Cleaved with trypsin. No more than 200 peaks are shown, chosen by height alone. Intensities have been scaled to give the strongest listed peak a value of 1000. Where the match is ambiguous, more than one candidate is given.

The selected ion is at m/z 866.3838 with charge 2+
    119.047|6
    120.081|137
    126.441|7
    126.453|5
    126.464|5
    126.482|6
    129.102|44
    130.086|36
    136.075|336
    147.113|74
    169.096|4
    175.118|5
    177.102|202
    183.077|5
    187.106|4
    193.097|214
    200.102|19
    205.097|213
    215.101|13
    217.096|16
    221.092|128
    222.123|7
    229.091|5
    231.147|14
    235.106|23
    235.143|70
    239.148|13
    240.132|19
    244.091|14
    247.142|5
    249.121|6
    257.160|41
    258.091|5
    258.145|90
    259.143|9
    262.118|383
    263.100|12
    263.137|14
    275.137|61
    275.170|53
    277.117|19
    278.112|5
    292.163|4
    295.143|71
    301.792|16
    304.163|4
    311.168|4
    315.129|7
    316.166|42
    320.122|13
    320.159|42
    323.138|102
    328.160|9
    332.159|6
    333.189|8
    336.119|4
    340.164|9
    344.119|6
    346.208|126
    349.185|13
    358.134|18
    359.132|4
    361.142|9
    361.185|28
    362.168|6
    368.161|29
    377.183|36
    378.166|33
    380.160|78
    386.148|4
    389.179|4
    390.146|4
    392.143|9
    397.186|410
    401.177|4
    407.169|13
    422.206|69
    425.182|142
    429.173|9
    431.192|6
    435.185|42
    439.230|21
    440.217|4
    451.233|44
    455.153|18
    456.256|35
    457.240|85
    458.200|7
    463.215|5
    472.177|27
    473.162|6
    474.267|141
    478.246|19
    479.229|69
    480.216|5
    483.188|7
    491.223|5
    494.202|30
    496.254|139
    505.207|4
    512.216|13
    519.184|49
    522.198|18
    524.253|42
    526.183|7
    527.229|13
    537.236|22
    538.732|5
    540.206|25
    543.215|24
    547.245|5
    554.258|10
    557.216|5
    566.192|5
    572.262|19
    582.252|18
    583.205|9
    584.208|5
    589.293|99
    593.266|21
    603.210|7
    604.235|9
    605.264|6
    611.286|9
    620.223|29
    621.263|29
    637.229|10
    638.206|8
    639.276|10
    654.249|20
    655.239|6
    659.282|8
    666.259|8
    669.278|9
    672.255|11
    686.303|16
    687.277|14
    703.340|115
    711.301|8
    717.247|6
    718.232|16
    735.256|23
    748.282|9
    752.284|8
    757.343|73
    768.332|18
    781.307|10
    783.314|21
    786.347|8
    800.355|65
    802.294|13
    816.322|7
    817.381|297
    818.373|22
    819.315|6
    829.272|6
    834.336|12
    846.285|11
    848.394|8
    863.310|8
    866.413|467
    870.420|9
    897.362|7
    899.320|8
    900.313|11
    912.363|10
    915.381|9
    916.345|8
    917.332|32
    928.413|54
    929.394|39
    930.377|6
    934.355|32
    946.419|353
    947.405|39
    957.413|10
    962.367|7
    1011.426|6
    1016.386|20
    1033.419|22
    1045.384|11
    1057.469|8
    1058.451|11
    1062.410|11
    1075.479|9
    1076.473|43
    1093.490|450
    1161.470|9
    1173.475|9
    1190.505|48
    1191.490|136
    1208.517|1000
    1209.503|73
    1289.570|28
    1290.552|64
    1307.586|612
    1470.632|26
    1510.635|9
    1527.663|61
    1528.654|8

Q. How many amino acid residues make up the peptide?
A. 15 residues.

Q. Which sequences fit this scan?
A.
1) GFGYVDFENNDQAQK	0.99

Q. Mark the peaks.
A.
  120.081 imm(F)
  129.102 y1-H2O
  130.086 y1-NH3
  136.075 imm(Y)
  147.113 y1
  177.102 a2
  187.106 internal VD-CO
  193.097 internal GY-CO
  200.102 internal QA
  205.097 b2
  215.101 internal VD
  221.092 internal GY
  229.091 internal NN
  235.106 internal DF-CO
  235.143 internal YV-CO
  244.091 internal EN
  249.121 internal FE-CO
  257.160 y2-H2O
  258.145 y2-NH3
  262.118 b3
  263.100 internal DF
  263.137 internal YV
  275.170 y2
  277.117 internal FE
  315.129 internal DQA
  320.159 internal GYV
  328.160 internal QAQ
  344.119 internal NND
  346.208 y3
  358.134 internal ENN
  362.168 internal VDF
  368.161 internal FGY
  378.166 internal YVD
  392.143 internal DFE
  397.186 a4
  407.169 b4-H2O
  425.182 b4
  429.173 internal NDQA
  435.185 internal GYVD
  456.256 y4-H2O
  457.240 y4-NH3
  472.177 internal NNDQ
  473.162 internal ENND
  474.267 y4
  496.254 a5
  505.207 internal FENN
  524.253 b5
  538.732 y9-NH3++
  547.245 y9++
  572.262 y5-NH3
  589.293 y5
  611.286 a6
  621.263 b6-H2O
  639.276 b6
  686.303 y6-NH3
  703.340 y6
  768.332 b7-H2O
  786.347 b7
  800.355 y7-NH3
  817.381 y7
  915.381 b8
  928.413 y8-H2O
  929.394 y8-NH3
  946.419 y8
  1011.426 b9-H2O
  1075.479 y9-H2O
  1076.473 y9-NH3
  1093.490 y9
  1190.505 y10-H2O
  1191.490 y10-NH3
  1208.517 y10
  1289.570 y11-H2O
  1290.552 y11-NH3
  1307.586 y11
  1510.635 y13-NH3
  1527.663 y13
  1528.654 y13 13C

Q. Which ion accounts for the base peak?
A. m/z 1208.517 is due to y10, that is, the last 10 residues (DFENNDQAQK), charge 1+.

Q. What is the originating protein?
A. RRM domain-containing protein (SMACR_02824, A0A8S8ZVE6), residues 209 to 223.

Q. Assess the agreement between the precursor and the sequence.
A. A theoretical m/z of 866.3841 puts the error at -0.3 ppm.

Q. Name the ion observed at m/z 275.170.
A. m/z 275.170, ion y2, the last 2 residues (QK), charge 1+.